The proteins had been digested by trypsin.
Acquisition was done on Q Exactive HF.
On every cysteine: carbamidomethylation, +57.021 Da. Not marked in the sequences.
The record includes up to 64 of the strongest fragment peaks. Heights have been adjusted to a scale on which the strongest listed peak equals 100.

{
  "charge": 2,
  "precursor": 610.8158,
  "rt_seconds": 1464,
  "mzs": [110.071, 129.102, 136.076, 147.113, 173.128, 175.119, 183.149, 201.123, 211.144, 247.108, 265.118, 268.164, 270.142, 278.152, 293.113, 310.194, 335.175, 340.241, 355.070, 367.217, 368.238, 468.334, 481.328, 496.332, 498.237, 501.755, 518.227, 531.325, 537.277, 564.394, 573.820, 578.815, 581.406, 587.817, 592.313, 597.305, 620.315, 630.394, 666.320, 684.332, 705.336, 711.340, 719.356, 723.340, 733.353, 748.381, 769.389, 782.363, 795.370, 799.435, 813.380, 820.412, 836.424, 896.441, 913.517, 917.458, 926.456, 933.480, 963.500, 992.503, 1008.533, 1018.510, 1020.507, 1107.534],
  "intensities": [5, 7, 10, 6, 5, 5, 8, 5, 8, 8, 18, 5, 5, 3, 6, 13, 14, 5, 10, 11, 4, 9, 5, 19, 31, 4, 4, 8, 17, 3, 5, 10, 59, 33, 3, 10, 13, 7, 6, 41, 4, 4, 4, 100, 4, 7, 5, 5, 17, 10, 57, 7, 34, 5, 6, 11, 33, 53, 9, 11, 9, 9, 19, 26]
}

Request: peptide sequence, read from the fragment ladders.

Precursor m/z 610.8158, charge 2+, neutral mass 1219.617 Da.

y-ion ladder, read starting at the C-terminus, from H2O plus a proton (19.018):
y1 175.119: +156.101 = R
y? 537.277: +362.158 = a gap (residues unknown)
y? 666.320: +129.043 = E
y? 723.340: +57.020 = G
y? 836.424: +113.084 = L/I
y? 933.480: +97.056 = P
y? 1020.507: +87.027 = S
y? 1107.534: +87.027 = S
Difference between MH+ and the last y ion: 113.09 = L/I

Combined: LSSPLGE(362.158 Da)R. These steps give only the mass of each gap. Mass does not tell L from I, so L stands for either.

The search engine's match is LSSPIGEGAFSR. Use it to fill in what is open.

The gap of 362.158 is GAFS, calculated 362.159.
The whole peptide comes to 1219.620 Da, against 1219.617 measured.

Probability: 99%
Peak labels:
m/z 723.340: y7
m/z 933.480: y9
m/z 836.424: y8
m/z 1107.534: y11
m/z 1020.507: y10
m/z 537.277: y5
m/z 666.320: y6
m/z 270.142: b3-H2O
m/z 268.164: internal-PIG
m/z 175.119: y1
m/z 201.123: b2
m/z 173.128: a2
m/z 705.336: y7-H2O
m/z 501.755: y10-H2O++